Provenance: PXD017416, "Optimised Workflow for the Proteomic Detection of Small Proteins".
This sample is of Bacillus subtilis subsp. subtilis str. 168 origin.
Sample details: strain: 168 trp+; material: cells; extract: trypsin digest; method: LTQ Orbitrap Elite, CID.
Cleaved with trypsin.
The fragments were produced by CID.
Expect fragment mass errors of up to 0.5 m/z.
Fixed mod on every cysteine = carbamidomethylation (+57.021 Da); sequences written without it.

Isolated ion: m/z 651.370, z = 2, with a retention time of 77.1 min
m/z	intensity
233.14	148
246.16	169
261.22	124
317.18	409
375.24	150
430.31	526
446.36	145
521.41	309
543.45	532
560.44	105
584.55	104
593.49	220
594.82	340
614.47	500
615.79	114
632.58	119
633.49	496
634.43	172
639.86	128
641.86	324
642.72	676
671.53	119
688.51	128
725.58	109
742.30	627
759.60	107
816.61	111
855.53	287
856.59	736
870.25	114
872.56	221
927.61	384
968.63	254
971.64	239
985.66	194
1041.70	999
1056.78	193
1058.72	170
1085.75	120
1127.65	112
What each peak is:
233.14 a2
246.16 y2
261.22 b2
317.18 y3
375.24 b3
430.31 y4
446.36 b4
521.41 y10 2+
543.45 y5
560.44 b5
594.82 y11 2+
614.47 y6
642.72 p-H2O 2+
688.51 b6
725.58 y7-NH3
855.53 b8-NH3
856.59 y8
872.56 b8
927.61 y9
968.63 b9-NH3
985.66 b9
1041.70 y10
1056.78 b10
1127.65 b11
Ranked matches: {"IFNANQALLAAR": "99%"}
Formula: C58H96N18O16
Calculated mass: 1300.7252 Da
Cleavages seen: 11 of 11
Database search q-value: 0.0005
Observed mass: 1300.725 Da
Specificity: one end was not made by the enzyme